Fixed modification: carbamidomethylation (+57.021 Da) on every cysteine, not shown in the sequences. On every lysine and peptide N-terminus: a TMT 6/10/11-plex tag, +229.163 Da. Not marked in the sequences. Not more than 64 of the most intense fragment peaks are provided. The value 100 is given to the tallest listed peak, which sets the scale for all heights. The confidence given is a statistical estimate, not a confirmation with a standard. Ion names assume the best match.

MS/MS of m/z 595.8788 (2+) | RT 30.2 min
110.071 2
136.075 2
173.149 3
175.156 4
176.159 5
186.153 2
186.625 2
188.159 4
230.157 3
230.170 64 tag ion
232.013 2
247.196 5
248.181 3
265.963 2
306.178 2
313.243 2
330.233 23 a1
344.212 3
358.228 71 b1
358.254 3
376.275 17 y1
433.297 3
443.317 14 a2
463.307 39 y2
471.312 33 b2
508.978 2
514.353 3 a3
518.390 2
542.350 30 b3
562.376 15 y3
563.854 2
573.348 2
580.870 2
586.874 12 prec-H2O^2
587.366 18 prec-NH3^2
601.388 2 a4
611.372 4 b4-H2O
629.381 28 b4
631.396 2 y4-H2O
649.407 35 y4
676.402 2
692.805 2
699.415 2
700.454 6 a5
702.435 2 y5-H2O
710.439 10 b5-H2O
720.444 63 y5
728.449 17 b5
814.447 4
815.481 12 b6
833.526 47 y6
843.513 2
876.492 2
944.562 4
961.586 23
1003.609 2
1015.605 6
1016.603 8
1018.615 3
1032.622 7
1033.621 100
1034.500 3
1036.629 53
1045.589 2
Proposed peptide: QIASVSK, confident, 99%
Modified residues: only the fixed ones
Chemical formula: C47[13C]8H97N11[15N]2O15
Theoretical neutral mass: 1189.7436 Da
Precursor mass error: -0.5 ppm
Share of listed intensity explained: 67%
Bonds covered: 6 of 6
Measured neutral mass: 1189.743 Da
Order taken from the database: none

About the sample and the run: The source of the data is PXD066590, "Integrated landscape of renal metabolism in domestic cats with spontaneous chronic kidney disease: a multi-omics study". Sample source (organism): Felis catus. Sample conditions: material: kidney medulla. The protease here was trypsin. The peptides were measured on Orbitrap Fusion Lumos.